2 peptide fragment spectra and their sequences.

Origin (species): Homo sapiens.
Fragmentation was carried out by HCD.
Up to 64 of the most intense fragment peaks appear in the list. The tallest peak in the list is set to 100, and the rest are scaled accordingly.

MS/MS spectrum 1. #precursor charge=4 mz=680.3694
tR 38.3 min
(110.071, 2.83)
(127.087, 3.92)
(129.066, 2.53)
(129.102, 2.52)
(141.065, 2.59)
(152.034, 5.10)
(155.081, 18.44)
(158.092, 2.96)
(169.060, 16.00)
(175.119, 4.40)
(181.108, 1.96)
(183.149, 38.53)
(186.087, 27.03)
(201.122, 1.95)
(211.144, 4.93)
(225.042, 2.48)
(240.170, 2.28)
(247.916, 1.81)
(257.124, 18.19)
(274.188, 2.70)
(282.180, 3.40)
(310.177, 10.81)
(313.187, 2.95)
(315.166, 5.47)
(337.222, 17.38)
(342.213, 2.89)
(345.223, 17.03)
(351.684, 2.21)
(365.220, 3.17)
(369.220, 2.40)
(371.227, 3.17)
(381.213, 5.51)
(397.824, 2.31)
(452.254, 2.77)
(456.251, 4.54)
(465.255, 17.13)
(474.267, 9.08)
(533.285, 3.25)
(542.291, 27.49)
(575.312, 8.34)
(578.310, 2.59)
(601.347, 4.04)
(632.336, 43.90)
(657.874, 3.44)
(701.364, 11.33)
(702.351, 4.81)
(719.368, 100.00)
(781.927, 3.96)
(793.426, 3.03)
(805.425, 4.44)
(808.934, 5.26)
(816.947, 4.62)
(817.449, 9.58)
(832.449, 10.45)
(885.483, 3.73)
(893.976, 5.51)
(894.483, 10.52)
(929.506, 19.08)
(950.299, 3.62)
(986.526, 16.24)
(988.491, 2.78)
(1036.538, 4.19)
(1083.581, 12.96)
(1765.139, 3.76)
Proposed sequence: AVEWGPQNIRVNSLAPGPISGTEGLR
Certainty: 90%
PTMs: none; Elemental formula: C119H192N36O37; Calculated monoisotopic mass: 2717.4249 Da; Order not fixed by the main ion series: A1-A15, G24-L25
Labelled peaks: y1 at 175.119, y3 at 345.223, y4 at 474.267, y5 at 575.312, y6 at 632.336, y7 at 719.368, y8 at 832.449, y9 at 929.506, y9²⁺ at 465.255, y10 at 986.526, y11 at 1083.581, y11²⁺ at 542.291, y1-NH3 at 158.092, y4-H2O at 456.251, y7-H2O at 701.364, y7-NH3 at 702.351, y11-H2O²⁺ at 533.285, int. GP-CO at 127.087, int. GP at 155.081, int. PI-CO at 183.149, int. SL at 201.122, int. PI at 211.144, int. LAP at 282.180, int. NSL at 315.166, int. PGPI at 365.220

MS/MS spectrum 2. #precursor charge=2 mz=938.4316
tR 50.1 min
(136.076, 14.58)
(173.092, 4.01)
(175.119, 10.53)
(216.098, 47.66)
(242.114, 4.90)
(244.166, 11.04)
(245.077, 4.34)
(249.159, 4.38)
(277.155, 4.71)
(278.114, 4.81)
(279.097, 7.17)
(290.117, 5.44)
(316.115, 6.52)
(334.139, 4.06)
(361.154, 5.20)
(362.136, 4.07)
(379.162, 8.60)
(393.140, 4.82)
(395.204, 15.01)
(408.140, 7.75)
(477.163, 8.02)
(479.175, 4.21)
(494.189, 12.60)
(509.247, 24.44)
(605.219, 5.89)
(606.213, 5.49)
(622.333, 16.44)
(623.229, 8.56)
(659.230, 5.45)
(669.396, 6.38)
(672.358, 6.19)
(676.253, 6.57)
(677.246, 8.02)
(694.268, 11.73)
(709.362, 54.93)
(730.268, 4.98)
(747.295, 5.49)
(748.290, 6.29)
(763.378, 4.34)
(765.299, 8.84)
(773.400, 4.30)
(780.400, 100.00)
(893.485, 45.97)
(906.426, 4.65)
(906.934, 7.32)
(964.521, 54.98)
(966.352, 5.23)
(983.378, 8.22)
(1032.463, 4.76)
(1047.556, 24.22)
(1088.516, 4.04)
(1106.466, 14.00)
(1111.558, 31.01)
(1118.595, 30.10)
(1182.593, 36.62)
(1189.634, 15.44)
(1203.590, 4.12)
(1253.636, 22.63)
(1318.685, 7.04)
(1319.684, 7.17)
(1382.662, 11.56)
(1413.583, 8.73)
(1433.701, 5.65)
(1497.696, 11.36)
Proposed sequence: TNYDEAAM[Oxidation]AIASLNGYR
Certainty: 99%
PTMs: oxidation on M8; Elemental formula: C79H122N22O29S; Calculated monoisotopic mass: 1874.8469 Da; Order not fixed by the main ion series: T1-N2, G15-Y16
Labelled peaks: y1 at 175.119, y3 at 395.204, y4 at 509.247, y5 at 622.333, y6 at 709.362, y7 at 780.400, y8 at 893.485, y9 at 964.521, y10 at 1111.558, y11 at 1182.593, y12 at 1253.636, y13 at 1382.662, y14 at 1497.696, b2 at 216.098, b3 at 379.162, b4 at 494.189, b5 at 623.229, b6 at 694.268, b7 at 765.299, b9 at 983.378, y7-NH3 at 763.378, y10-CH4SO at 1047.556, y11-CH4SO at 1118.595, y12-CH4SO at 1189.634, y14-CH4SO at 1433.701, b3-H2O at 361.154, b3-NH3 at 362.136, b4-NH3 at 477.163, b5-H2O at 605.219, b6-H2O at 676.253, b6-NH3 at 677.246, b7-H2O at 747.295, b9-NH3 at 966.352, b10-CH4SO at 1032.463, parent-CH4SO²⁺ at 906.426, int. DE at 245.077, int. NY at 278.114, int. YD at 279.097, int. AAM[Oxidation] at 290.117, int. DEA at 316.115, int. NYD at 393.140, int. YDE at 408.140, int. YDEA at 479.175, imm(Y) at 136.076, parent-CH4SO²⁺ isotope at 906.934